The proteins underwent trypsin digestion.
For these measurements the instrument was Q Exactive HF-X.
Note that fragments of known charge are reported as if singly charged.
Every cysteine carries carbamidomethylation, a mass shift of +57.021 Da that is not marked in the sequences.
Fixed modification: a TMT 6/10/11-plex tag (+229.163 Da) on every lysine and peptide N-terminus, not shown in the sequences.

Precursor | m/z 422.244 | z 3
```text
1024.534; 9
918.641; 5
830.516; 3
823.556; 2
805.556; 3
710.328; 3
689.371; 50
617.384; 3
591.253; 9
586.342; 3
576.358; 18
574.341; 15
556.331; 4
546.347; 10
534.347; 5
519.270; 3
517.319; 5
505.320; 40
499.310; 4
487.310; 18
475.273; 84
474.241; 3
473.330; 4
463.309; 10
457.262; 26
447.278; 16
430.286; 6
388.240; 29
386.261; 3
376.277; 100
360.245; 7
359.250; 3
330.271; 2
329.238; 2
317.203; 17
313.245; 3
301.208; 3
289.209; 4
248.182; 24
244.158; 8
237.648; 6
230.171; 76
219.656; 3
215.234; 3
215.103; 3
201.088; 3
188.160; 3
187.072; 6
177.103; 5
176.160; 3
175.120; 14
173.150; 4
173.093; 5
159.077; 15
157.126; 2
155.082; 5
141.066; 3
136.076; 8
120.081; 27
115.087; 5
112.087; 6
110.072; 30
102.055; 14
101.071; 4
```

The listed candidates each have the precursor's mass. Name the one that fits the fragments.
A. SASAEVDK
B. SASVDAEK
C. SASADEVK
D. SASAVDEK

The answer is B. Per candidate, the matched b and y ions number 4 for A, 8 for B, 4 for C and 5 for D.

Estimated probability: 99%
What each peak is: 376.277 -> y1 | 505.320 -> y2 | 576.358 -> y3 | 317.203 -> b1 | 388.240 -> b2 | 475.273 -> b3 | 574.341 -> b4 | 689.371 -> b5 | 359.250 -> y1-NH3 | 487.310 -> y2-H2O | 244.158 -> y2-H2O++ | 457.262 -> b3-H2O | 556.331 -> b4-H2O | 289.209 -> a1 | 360.245 -> a2 | 447.278 -> a3 | 546.347 -> a4 | 141.066 -> internal AS-H2O | 159.077 -> internal AS | 173.093 -> internal AE-CO | 187.072 -> internal DA | 201.088 -> internal AE | 215.103 -> internal VD | 102.055 -> E immonium | 230.171 -> tag ion